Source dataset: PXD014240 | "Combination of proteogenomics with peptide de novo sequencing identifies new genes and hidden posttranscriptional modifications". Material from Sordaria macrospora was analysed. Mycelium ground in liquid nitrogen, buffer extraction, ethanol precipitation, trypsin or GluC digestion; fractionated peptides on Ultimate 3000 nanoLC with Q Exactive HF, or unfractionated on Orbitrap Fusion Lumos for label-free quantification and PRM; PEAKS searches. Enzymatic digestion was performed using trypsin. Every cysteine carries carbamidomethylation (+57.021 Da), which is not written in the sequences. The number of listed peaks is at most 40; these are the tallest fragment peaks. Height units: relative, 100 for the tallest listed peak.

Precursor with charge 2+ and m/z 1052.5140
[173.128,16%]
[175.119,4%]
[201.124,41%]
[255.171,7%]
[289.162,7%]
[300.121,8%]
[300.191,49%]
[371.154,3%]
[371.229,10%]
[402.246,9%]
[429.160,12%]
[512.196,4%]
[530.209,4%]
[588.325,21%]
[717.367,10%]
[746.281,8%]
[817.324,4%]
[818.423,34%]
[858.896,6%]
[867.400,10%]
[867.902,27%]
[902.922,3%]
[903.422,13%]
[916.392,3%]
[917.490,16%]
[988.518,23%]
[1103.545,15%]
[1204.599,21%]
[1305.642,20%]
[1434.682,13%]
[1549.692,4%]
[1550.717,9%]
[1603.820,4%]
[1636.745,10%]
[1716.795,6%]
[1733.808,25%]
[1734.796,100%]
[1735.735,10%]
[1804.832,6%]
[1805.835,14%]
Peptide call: SLVAPSDETTDAVTEWLNR
Confidence in the match: 0.99
Intensity explained: 65% | Bond coverage: 16 of 18 | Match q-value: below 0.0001 | Source protein: tripeptidyl-peptidase II (SMACR_08129, A0A8S8ZGP7) | Protein's organism: Sordaria macrospora | Neutral mass: 2103.013 Da
What each peak is: 173.128 a(2), 175.119 y(1), 201.124 b(2), 289.162 y(2), 300.121 int. PSD, 300.191 b(3), 371.154 int. APSD, 371.229 b(4), 402.246 y(3), 429.160 int. PSDE, 530.209 int. PSDET, 588.325 y(4), 717.367 y(5), 818.423 y(6), 858.896 y(15)-17^2, 867.400 y(15)^2, 902.922 y(16)^2, 917.490 y(7), 988.518 y(8), 1103.545 y(9), 1204.599 y(10), 1305.642 y(11), 1434.682 y(12), 1636.745 y(14), 1733.808 y(15), 1804.832 y(16)